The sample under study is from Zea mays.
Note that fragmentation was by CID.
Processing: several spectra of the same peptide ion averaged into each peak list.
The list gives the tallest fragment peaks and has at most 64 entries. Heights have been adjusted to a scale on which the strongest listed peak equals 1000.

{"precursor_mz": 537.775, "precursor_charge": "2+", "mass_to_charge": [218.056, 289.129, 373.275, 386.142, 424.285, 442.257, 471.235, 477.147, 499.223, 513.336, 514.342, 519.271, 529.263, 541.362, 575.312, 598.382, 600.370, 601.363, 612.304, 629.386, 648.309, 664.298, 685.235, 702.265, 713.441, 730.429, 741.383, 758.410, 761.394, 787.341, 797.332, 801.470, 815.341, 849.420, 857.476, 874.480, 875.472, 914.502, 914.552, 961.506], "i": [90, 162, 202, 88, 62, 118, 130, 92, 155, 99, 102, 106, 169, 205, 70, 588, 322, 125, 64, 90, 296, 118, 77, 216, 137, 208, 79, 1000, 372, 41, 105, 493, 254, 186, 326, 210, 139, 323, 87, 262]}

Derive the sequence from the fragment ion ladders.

Precursor record: m/z 537.775 | charge 2+ | neutral mass 1073.535 Da.

y series, read from the C-terminus, beginning at water plus a proton (19.018):
y? 373.275: +354.257 = a gap of unknown composition
y? 541.362: +168.087 = perhaps A + P (order unknown)
y? 598.382: +57.020 = G
y? 758.410: +160.028 = perhaps C + G (order unknown)
y? 857.476: +99.066 = V
y? 914.502: +57.026 = G
Subtract the last y ion from the whole peptide (MH+): 160.04 = perhaps C + G (order unknown)

With a proton (1.007) as the starting point, the b ladder from the N-terminus reads:
b2 218.056: +217.049 = perhaps C + N (order unknown)
b4 477.147: +259.091 = perhaps C + R, or M + Q (order unknown)
b? 702.265: +225.118 = perhaps P + Q (order unknown)
b? 815.341: +113.076 = L/I
Subtract the last b ion from the whole peptide (MH+, less water): 241.19 = perhaps K + L/I (order unknown)

These singly charged ions give only part of the sequence: [gap 160.04]GV[gap 160.028]G[gap 168.087]L[gap 241.19]. Each L may be isoleucine.

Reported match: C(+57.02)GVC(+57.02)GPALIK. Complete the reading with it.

C(+57.02) weighs 160.031, for the gap of 160.04.
C(+57.02) weighs 160.031, for the gap of 160.028.
PA weighs 168.090, for the gap of 168.087.
IK weighs 241.179, for the gap of 241.19.
The peptide's calculated mass is 1073.536 Da.

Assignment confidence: 99%
Ion assignments:
m/z 218.056: b2
m/z 289.129: a3
m/z 373.275: y3
m/z 386.142: int. C(+57.02)GPA
m/z 477.147: b4
m/z 541.362: y5
m/z 598.382: y6
m/z 702.265: b7
m/z 741.383: y7-NH3
m/z 758.410: y7
m/z 787.341: a8
m/z 797.332: b8-H2O
m/z 815.341: b8
m/z 857.476: y8
m/z 914.502: y9